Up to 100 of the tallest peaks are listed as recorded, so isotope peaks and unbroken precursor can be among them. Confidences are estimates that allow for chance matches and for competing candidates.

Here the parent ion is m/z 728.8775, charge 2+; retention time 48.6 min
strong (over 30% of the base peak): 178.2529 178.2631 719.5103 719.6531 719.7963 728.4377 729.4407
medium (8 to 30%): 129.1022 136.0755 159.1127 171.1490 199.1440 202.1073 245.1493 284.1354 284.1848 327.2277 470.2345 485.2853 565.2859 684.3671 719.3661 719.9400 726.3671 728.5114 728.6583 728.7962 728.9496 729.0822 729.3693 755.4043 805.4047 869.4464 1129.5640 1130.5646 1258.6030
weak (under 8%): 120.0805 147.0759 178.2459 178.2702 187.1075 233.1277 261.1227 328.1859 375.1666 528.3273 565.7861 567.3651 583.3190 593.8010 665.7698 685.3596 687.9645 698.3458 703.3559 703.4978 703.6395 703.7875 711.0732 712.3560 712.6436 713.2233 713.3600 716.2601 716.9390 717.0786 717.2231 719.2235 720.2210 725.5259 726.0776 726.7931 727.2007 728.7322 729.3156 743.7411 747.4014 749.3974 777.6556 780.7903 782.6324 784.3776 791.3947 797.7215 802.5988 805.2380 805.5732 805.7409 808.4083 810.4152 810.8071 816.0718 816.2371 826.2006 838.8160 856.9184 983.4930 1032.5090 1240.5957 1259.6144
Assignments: 136.0755 imm Y, 147.0759 y1+, 171.1490 a2+, 199.1440 b2+, 284.1354 y2+, 328.1859 b3+, 375.1666 int(PYN), 470.2345 y4+, 565.2859 y10++, 565.7861 y10++ isotope, 583.3190 y5+, 684.3671 y6+, 755.4043 y7+, 869.4464 y8+, 1032.5090 y9+, 1129.5640 y10+, 1130.5646 y10+ isotope, 1240.5957 y11-H2O+, 1258.6030 y11+, 1259.6144 y11+ isotope
Leading candidate: VVEPYNATLSVHQ - 0.99
Calculated monoisotopic mass: 1455.7358 Da
Precursor mass error: +3.2 ppm
Intensity explained: 20%
Bonds covered: 10 of 12
Neutral mass: 1455.740 Da
Order not shown by the fragments: S10-V11

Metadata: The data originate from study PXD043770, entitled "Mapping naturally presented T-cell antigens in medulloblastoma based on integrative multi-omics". The sample derives from Homo sapiens. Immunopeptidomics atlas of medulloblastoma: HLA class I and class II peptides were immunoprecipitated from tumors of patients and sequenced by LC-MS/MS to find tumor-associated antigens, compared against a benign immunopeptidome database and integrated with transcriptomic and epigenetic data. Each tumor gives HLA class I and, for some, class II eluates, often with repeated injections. Take into account that no protease digestion was applied to these peptides. Spectra were recorded on Orbitrap Fusion Lumos using HCD fragmentation.